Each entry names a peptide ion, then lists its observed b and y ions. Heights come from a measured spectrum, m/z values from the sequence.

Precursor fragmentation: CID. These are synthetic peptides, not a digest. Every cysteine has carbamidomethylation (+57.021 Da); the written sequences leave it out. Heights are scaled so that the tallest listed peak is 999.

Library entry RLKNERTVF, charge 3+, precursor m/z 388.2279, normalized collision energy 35
(166.086,390) <y1>
(199.647,10) <b3++>
(256.669,20) <b4++>
(265.155,30) <y2>
(270.192,60) <b2>
(321.190,60) <b5++>
(366.202,20) <y3>
(398.287,140) <b3>
(399.241,100) <b6++>
(447.246,20) <y7++>
(449.764,140) <b7++>
(499.299,999) <b8++>
(503.788,240) <y8++>
(522.303,80) <y4>
(651.346,90) <y5>
(765.389,30) <y6>

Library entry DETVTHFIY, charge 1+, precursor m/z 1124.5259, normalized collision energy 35
(579.293,80) <y4>
(680.340,80) <y5>
(683.299,180) <b6>
(779.409,20) <y6>
(830.368,849) <b7>
(880.456,50) <y7>
(943.452,999) <b8>
(1009.499,60) <y8>

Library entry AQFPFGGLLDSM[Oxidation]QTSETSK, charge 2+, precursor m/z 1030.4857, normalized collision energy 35
(335.193,20) <y3>
(347.171,30) <b3>
(464.235,10) <y4>
(507.724,20) <y9++>
(551.267,60) <y5>
(565.237,10) <y10++>
(591.293,40) <b5>
(621.780,20) <y11++>
(648.314,60) <b6>
(652.315,50) <y6>
(678.322,20) <y12++>
(705.336,30) <b7>
(706.832,10) <y13++>
(735.343,20) <y14++>
(780.373,40) <y7>
(808.877,40) <y15++>
(818.420,80) <b8>
(857.404,999) <y16++>
(927.409,60) <y8>
(930.938,629) <y17++>
(931.504,430) <b9>
(994.967,130) <y18++>
(1014.441,230) <y9>
(1046.531,40) <b10>
(1129.468,240) <y10>
(1133.563,40) <b11>
(1242.552,200) <y11>
(1280.598,10) <b12>
(1355.636,70) <y12>
(1408.657,20) <b13>
(1412.657,120) <y13>
(1469.679,90) <y14>
(1509.704,60) <b14>
(1596.736,20) <b15>
(1616.747,40) <y15>
(1713.800,140) <y16>
(1725.779,30) <b16>
(1826.827,20) <b17>
(1860.868,20) <y17>
(1913.859,20) <b18>

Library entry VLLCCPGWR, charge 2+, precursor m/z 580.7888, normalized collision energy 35
(175.119,40) <y1>
(213.160,180) <b2>
(258.140,20) <y4++>
(326.244,100) <b3>
(338.155,20) <y5++>
(361.198,40) <y2>
(418.220,110) <y3>
(474.713,999) <y7++>
(486.274,110) <b4>
(515.273,380) <y4>
(531.255,150) <y8++>
(646.305,100) <b5>
(675.303,420) <y5>
(743.358,20) <b6>
(800.379,50) <b7>
(835.334,589) <y6>
(948.418,509) <y7>
(986.459,70) <b8>
(1061.502,20) <y8>

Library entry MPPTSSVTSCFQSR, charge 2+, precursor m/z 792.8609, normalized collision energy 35
(229.101,49) <b2>
(262.151,33) <y2>
(326.153,33) <b3>
(390.210,49) <y3>
(427.201,115) <b4>
(492.732,49) <y8++>
(514.233,459) <b5>
(537.278,82) <y4>
(579.764,33) <y10++>
(601.265,65) <b6>
(630.288,16) <y11++>
(678.814,999) <y12++>
(697.309,131) <y5>
(700.333,246) <b7>
(727.341,966) <y13++>
(784.341,917) <y6>
(801.381,213) <b8>
(885.388,557) <y7>
(888.413,16) <b9>
(984.457,164) <y8>
(1048.444,33) <b10>
(1071.489,213) <y9>
(1158.521,164) <y10>
(1195.512,33) <b11>
(1259.568,65) <y11>
(1323.571,33) <b12>
(1356.621,786) <y12>
(1410.603,131) <b13>